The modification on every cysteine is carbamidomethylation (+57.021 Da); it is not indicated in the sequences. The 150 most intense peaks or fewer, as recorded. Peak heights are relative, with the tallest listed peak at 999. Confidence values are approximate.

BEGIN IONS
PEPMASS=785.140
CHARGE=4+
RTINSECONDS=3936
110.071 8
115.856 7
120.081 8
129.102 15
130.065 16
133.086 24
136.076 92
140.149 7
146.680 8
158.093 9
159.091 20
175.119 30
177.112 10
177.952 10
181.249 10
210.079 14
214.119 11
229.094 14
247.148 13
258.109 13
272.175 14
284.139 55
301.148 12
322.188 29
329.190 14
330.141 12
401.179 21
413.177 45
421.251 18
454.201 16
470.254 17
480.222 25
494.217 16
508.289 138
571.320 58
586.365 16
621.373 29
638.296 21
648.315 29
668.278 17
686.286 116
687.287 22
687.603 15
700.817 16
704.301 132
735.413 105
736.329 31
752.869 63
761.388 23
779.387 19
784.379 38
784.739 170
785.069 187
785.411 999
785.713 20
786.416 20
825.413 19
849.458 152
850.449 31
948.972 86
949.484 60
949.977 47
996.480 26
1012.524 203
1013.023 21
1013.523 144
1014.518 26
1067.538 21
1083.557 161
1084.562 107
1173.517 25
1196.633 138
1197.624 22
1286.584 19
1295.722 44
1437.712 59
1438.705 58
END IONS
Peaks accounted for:
175.119,y1
322.188,y2
421.251,y3
508.289,y4
621.373,y5
735.413,y6
849.458,y7
1012.524,y8
1083.557,y9
1196.633,y10
1295.722,y11
454.201,b5
704.301,b7
401.179,b8++
494.217,b9++
1173.517,b11
1286.584,b12
700.817,b13++
736.329,b14++
158.093,y1-NH3
686.286,b7-H2O
229.094,NN internal
258.109,DAA internal
284.139,PW internal
110.071,imm H
120.081,imm F
136.076,imm Y
159.091,imm W
687.287,b7-H2O isotope
1013.523,y8 isotope
1014.518,y8 2nd isotope
1084.562,y9 isotope
Match: ASHSASYPWEGLNALDAAVLAYNNLSVFR at M+1
Match confidence: 60%
Alternatives: ASHSASYPWEGLN(+0.98)ALDAAVLAYNNLSVFR - 30%
Species: Homo sapiens; Measured neutral mass: 3136.531 Da (M+1 peak)

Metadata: Organism(s): Homo sapiens. Protease for the digest: trypsin. The data were collected using HCD fragmentation.